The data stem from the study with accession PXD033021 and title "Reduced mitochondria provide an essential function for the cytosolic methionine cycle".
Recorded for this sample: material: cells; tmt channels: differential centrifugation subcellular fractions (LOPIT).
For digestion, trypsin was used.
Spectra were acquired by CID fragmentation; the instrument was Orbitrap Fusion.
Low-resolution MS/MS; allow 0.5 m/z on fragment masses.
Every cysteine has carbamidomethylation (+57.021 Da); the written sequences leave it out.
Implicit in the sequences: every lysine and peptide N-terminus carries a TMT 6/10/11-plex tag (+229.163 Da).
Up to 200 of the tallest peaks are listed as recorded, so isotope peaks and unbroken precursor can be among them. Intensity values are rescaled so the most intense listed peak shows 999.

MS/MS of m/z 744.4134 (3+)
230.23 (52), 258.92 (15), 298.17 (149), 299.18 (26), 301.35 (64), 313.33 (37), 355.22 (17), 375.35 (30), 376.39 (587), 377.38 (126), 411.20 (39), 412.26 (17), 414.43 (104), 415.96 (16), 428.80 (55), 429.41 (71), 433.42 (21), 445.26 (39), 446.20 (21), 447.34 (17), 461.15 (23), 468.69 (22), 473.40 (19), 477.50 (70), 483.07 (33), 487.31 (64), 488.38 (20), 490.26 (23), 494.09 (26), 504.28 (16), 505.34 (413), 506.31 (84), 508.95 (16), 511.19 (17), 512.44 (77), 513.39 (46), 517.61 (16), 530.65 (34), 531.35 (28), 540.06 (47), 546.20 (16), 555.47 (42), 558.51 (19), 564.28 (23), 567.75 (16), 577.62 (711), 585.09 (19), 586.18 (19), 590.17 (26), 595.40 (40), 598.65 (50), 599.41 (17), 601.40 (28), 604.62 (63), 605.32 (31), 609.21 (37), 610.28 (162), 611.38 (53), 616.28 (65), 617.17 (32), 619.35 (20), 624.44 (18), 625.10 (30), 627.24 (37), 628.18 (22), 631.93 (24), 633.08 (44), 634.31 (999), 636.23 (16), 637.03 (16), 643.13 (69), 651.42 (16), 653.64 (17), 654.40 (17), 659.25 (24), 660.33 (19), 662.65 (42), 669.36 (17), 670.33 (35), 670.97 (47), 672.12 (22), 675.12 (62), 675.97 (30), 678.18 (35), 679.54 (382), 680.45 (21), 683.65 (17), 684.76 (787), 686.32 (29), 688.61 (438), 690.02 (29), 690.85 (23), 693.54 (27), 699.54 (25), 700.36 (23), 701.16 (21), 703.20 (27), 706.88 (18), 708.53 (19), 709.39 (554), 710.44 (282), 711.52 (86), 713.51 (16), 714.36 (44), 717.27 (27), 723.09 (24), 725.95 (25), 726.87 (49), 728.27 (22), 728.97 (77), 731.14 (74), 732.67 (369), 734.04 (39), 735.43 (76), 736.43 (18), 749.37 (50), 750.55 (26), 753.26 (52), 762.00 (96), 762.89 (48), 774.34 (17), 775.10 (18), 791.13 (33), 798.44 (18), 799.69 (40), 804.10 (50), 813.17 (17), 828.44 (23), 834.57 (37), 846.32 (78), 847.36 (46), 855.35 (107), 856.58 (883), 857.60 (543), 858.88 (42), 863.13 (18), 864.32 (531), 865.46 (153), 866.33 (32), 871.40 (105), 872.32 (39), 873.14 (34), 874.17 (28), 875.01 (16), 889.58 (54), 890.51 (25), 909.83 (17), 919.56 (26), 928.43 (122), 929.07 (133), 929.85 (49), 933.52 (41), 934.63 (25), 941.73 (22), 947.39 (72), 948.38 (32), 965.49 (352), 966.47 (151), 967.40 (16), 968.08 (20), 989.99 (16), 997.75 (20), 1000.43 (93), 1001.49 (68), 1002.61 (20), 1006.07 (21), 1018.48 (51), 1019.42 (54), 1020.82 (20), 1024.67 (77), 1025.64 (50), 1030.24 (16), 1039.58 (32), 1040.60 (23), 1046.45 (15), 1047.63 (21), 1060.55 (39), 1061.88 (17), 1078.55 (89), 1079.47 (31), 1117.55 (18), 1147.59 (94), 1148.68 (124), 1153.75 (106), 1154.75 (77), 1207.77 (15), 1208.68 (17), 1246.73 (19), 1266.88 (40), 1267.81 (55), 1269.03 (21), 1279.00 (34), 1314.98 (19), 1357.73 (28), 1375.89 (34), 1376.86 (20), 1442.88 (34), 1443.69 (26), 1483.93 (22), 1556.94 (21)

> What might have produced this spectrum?
ALPVVFPAELTDDEEK, 0.99

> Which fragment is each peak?
b1 301.35
y1 376.39
y1 isotope 377.38
b2 414.43
y2 505.34
y2 isotope 506.31
b9 2+ 577.62
b4 610.28
b4 isotope 611.38
y3 634.31
y10-H2O 2+ 679.54
b11 2+ 684.76
y10 2+ 688.61
b5 709.39
b5 isotope 710.44
y4 749.37
y4 isotope 750.55
y11 2+ 762.00
b6 856.58
b6 isotope 857.60
y5 or b14 2+ 864.32
b15 2+ 928.43
y6 965.49
y6 isotope 966.47
b8 1024.67
b8 isotope 1025.64
y7 1078.55
y7 isotope 1079.47
b9 1153.75
b9 isotope 1154.75
b10 1266.88

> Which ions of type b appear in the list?
b1, b2, b4, b5, b6, b8, b9, b10, b11 and b15.

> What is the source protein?
Phosphatidylinositol 3-kinase 1 (PAPYR_272, A0ABQ8UWS0), residues 1179 to 1194.